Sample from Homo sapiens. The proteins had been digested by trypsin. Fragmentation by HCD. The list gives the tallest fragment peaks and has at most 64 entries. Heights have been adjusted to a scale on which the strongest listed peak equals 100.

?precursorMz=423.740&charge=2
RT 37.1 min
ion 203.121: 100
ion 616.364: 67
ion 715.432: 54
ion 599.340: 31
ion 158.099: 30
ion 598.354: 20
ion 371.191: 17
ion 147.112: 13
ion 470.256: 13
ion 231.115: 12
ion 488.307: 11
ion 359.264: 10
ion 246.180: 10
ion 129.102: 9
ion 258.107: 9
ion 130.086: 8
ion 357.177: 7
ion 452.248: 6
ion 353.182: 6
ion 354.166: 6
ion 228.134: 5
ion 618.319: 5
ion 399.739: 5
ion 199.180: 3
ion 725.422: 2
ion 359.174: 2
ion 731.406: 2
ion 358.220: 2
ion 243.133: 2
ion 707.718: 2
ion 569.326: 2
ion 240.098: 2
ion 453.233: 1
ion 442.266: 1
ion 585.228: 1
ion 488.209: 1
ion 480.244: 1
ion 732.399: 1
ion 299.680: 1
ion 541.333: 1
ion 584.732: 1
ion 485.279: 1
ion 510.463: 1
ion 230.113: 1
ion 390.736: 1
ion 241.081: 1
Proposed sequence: MVQQ[Deamidated]LVK, probability 0.99
Formula: C37H67N9O11S; Cleavages seen: 6 of 6; Species: Homo sapiens; Neutral mass: 845.465 Da; Stretches of unproven order: none
Peak assignments: 147.112 y1; 246.180 y2; 359.264 y3; 488.307 y4; 616.364 y5; 715.432 y6; 358.220 y6 2+; 231.115 b2; 359.174 b3; 129.102 y1-H2O; 130.086 y1-NH3; 599.340 y5-NH3; 203.121 a2; 228.134 int(VQ); 230.113 int(QQ[Deamidated]-CO); 243.133 int(Q[Deamidated]L); 258.107 int(QQ[Deamidated]); 357.177 int(VQQ[Deamidated]); 371.191 int(QQ[Deamidated]L); 470.256 int(VQQ[Deamidated]L)